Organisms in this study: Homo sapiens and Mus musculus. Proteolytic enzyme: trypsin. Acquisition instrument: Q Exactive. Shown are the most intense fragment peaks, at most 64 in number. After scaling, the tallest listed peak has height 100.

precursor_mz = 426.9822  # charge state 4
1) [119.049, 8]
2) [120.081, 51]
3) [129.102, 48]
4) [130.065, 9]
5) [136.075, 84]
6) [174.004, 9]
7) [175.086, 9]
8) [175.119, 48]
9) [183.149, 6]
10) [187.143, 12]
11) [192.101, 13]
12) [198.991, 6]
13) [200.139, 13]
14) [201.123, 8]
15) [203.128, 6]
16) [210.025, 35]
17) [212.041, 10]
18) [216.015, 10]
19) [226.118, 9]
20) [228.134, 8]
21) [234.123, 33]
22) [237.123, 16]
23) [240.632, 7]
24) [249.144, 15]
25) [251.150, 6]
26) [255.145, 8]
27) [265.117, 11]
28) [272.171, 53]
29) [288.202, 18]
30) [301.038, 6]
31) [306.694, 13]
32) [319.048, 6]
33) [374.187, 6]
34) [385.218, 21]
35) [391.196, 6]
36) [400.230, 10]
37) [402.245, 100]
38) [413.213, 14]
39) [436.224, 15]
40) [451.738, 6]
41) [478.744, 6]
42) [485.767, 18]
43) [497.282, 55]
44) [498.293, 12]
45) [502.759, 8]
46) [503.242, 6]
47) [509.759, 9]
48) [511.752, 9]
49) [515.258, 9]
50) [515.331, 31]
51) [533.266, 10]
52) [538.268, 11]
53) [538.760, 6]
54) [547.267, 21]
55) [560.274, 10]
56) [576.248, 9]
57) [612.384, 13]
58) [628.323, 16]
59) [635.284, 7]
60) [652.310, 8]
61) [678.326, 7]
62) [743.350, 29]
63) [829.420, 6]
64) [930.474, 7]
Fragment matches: 136.08 (imm Y), 175.12 (y1), 237.12 (a2), 265.12 (b2), 288.20 (y2), 306.69 (y5²⁺), 385.22 (y3-NH3), 402.25 (y3), 503.24 (b8-NH3²⁺), 511.75 (b8²⁺), 515.26 (b4), 515.33 (y4), 538.27 (b9-H2O²⁺), 538.76 (b9-NH3²⁺), 547.27 (b9²⁺), 612.38 (y5), 678.33 (b5)
Best hit: YTLHYKTDAPLNIR
Confidence: high, 99%
PTMs: none | Calculated mass: 1703.8995 Da | Explained intensity: 39% | Source protein: Heat shock protein 75 kDa, mitochondrial (TRAP1, Q12931) | Organism: Homo sapiens | Precursor neutral mass: 1703.900 Da | Residues the ladder does not order: Y1-T2, L3-H4, K6-D8